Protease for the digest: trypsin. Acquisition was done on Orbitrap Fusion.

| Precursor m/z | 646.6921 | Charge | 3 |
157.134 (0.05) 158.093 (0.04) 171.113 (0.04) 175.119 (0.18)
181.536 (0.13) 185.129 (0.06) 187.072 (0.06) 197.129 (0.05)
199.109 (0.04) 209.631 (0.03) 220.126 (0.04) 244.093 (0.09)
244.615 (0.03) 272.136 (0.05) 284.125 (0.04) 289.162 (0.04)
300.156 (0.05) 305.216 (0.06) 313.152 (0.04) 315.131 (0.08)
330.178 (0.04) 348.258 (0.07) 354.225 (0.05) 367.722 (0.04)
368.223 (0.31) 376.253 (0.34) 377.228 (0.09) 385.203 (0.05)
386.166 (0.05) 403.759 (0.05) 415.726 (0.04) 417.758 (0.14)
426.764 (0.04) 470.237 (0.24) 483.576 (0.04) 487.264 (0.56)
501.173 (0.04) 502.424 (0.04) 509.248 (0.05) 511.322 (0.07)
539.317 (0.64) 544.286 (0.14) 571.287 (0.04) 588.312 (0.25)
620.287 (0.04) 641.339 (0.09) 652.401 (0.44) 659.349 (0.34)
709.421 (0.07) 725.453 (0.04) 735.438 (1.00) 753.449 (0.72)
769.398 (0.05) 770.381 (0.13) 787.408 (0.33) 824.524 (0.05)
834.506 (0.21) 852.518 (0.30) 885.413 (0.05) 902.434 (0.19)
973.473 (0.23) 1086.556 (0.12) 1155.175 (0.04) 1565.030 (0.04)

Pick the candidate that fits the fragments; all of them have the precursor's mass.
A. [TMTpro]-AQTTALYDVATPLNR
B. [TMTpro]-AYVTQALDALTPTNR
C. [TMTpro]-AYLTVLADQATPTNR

C, [TMTpro]-AYLTVLADQATPTNR.

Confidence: very strong, 99%
Fragment ions: 175.119 y1, 289.162 y2, 487.264 y4, 588.312 y5, 659.349 y6, 330.178 y6++, 787.408 y7, 902.434 y8, 973.473 y9, 1086.556 y10, 376.253 b1, 539.317 b2, 652.401 b3, 753.449 b4, 852.518 b5, 158.093 y1-NH3, 272.136 y2-NH3, 470.237 y4-NH3, 571.287 y5-NH3, 641.339 y6-H2O, 769.398 y7-H2O, 770.381 y7-NH3, 385.203 y7-H2O++, 885.413 y8-NH3, 735.438 b4-H2O, 834.506 b5-H2O, 348.258 a1, 511.322 a2, 725.453 a4, 824.524 a5, 157.134 internal LA-CO, 171.113 internal TP-CO, 185.129 internal LA, 187.072 internal AD, 199.109 internal TP, 244.093 internal DQ, 300.156 internal LAD, 313.152 internal PTN, 315.131 internal ADQ, 386.166 internal ADQA, 305.216 whole tag